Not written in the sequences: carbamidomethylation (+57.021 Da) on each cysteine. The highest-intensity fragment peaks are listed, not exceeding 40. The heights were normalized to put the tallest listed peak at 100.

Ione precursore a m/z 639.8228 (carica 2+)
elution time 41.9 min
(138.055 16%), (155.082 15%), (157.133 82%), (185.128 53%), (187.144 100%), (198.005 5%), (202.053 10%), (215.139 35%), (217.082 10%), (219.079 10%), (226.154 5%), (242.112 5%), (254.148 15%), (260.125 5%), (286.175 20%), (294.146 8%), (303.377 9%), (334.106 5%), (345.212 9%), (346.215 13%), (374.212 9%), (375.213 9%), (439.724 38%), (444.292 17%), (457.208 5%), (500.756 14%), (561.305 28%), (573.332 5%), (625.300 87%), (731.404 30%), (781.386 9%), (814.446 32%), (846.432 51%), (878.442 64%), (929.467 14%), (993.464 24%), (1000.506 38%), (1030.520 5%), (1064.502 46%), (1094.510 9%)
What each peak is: no ion series assigned
Top candidate: unassigned
Precursor neutral mass: 1277.631 Da

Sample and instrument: This one is from Stylophora pistillata. Experimental condition: material: whole body tissue; treatment: seawater pCO2 ~480 ppm (control); time: 62 days; medium: seawater at 28 C; method: Q Exactive HF, label-free. The digest was prepared with trypsin. Frag. method: HCD.